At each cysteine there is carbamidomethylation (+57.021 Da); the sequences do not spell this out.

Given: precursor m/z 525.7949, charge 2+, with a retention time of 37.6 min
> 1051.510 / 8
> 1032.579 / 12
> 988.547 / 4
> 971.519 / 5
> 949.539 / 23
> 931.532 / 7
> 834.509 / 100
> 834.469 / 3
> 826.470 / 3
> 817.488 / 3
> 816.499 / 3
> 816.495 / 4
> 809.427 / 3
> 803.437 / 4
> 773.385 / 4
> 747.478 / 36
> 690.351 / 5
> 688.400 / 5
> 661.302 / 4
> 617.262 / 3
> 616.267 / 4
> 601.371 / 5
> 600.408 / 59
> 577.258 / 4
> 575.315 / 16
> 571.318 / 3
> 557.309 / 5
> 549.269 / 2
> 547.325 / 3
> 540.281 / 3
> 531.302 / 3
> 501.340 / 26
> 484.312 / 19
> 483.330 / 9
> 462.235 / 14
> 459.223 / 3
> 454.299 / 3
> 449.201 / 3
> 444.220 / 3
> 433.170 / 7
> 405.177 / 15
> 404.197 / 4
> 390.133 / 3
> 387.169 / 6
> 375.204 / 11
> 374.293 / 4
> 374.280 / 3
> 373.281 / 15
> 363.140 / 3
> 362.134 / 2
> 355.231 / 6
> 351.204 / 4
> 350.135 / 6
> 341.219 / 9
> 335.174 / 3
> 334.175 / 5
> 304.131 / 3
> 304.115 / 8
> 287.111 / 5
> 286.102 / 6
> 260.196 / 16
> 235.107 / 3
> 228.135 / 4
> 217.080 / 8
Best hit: TDSFVQILK
Probability: 0.99
Alternatives: -
Elemental formula: C48H79N11O15
Mass error: -0.4 ppm
Matched intensity: 70%
Cleavages seen: 7 of 8
Measured neutral mass: 1049.575 Da
Labelled peaks: b2 = 217.080, int(VQ) = 228.135, int(SF) = 235.107, y2 = 260.196, b3-H2O = 286.102, b3 = 304.115, int(SFV) = 334.175, int(VQI) = 341.219, int(DSF) = 350.135, y3 = 373.281, int(FVQ) = 375.204, b4-H2O = 433.170, int(DSFV) = 449.201, int(VQIL) = 454.299, int(SFVQ) = 462.235, y4-H2O = 483.330, y4-NH3 = 484.312, y4 = 501.340, y5 = 600.408, y6 = 747.478, b7-H2O = 773.385, y7-H2O = 816.499, y7-NH3 = 817.488, y7 = 834.509, y8-H2O = 931.532, y8 = 949.539

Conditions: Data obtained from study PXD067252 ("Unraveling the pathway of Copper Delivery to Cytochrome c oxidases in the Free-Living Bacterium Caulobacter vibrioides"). The material is from Caulobacter vibrioides NA1000. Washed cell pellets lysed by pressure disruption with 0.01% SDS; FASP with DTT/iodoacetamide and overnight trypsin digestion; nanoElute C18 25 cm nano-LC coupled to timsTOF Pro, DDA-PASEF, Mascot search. Recorded for this sample: strain: NA1000; material: whole cells. The digesting enzyme was trypsin. Data were collected on timsTOF Pro.